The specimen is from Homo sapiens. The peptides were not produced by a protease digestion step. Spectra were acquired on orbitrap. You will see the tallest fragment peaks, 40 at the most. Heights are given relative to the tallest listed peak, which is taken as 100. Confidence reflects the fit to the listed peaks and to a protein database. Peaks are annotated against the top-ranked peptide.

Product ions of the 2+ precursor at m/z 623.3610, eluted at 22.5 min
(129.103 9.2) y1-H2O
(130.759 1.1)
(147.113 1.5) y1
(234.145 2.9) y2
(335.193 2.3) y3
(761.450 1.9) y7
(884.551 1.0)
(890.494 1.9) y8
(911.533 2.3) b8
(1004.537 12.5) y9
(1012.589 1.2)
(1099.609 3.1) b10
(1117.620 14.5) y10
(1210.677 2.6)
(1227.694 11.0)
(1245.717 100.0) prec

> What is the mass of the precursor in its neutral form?
Computed: 1244.707 Da. Method: (m/z − 1.00728) × 2.

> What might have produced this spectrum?
* KLNENKALTSK (confidence 0.99)

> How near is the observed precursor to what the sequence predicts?
By calculation the m/z is 623.3617, which means an error of -1.1 ppm.

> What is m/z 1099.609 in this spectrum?
m/z 1099.609 is identified as b10, representing the first 10 residues (KLNENKALTS), charge 1+.